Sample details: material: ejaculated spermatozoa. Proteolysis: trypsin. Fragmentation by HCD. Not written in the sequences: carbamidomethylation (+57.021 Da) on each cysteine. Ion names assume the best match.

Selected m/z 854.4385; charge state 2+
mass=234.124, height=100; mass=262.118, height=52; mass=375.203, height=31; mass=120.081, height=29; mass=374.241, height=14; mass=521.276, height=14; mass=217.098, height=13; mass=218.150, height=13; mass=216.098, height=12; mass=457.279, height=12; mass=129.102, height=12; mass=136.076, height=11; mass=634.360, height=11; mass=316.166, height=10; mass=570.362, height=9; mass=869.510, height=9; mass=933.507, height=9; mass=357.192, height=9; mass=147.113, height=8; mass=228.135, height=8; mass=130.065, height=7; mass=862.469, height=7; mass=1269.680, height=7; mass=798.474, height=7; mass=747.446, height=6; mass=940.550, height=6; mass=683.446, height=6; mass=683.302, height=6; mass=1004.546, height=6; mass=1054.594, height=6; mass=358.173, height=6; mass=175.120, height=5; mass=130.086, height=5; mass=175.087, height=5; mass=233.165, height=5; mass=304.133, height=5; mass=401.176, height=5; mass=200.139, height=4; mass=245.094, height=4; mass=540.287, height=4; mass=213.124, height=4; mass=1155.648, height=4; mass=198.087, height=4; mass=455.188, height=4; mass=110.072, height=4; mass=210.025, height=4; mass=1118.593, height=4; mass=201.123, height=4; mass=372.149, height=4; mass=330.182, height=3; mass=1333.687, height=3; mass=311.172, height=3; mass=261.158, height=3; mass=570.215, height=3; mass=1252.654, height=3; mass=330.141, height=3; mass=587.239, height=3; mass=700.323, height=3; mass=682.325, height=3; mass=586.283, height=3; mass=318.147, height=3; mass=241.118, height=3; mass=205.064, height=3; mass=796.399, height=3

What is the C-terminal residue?
Lysine, K.

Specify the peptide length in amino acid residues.
It has 16 residues.

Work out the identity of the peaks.
mz,ion
147.113,y1 +K
218.150,y2 +A
374.241,y4 +GV
521.276,y5 +M(+15.99)
634.360,y6 +I
747.446,y7 +I
862.469,y8 +D
933.507,y9 +A
1004.546,y10 +A
1118.593,y11 +N
1333.687,y13 +NT
262.118,b2 +NF
375.203,b3 +I
129.102,y1-H2O
130.086,y1-NH3
200.139,y2-H2O
201.123,y2-NH3
457.279,y5-CH4SO
570.362,y6-CH4SO
683.446,y7-CH4SO
798.474,y8-CH4SO
869.510,y9-CH4SO
940.550,y10-CH4SO
1054.594,y11-CH4SO
1269.680,y13-CH4SO
245.094,b2-NH3
357.192,b3-H2O
358.173,b3-NH3
234.124,a2
198.087,internal NT-H2O
205.064,internal M(+15.99)G
216.098,internal NT
228.135,internal IN
233.165,internal FI-CO
261.158,internal FI
304.133,internal M(+15.99)GV
318.147,internal IM(+15.99)G
330.141,internal NTN
372.149,internal NAAD
401.176,internal NTNA
120.081,imm. F

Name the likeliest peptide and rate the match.
NFINTNAADIIM(+15.99)GVAK (prob. 99%)